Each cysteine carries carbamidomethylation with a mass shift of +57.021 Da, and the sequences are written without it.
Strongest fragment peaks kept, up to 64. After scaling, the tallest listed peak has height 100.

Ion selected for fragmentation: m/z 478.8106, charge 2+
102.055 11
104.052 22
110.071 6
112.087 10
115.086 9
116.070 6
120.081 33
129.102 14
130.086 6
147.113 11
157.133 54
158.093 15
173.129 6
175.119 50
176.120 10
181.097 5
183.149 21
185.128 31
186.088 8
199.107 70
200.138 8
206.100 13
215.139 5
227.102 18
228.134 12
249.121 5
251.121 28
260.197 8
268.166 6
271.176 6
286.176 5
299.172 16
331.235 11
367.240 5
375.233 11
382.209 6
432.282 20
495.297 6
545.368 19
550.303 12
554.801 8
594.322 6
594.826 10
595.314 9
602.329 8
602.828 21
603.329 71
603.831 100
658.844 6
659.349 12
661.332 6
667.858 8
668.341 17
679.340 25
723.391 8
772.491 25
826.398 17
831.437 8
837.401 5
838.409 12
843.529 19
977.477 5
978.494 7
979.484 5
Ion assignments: 147.113 (y1 +K), 260.197 (y2 +L), 331.235 (y3 +A), 432.282 (y4 +T), 545.368 (y5 +L), 772.491 (y7 +NL), 843.529 (y8 +A), 185.128 (b2 +LA), 299.172 (b3 +N), 129.102 (y1-H2O), 130.086 (y1-NH3), 157.133 (a2), 271.176 (a3), 268.166 (internal LTA-H2O), 286.176 (internal LTA)
Sequences that fit:
1) LANLLTALK	confident, 99%
Modified residues: none
Elemental formula: C44H81N11O12
Calculated monoisotopic mass: 955.6066 Da
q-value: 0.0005
Taxon: Cupriavidus metallidurans
Observed mass: 955.607 Da

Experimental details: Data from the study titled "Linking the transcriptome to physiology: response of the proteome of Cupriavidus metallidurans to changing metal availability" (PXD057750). The biological source of the sample is Cupriavidus metallidurans CH34. Sample details: medium: Tris-buffered mineral salt medium with sodium gluconate. Cleavage enzyme: trypsin. Instrument: Orbitrap Exploris 480; fragmentation: HCD.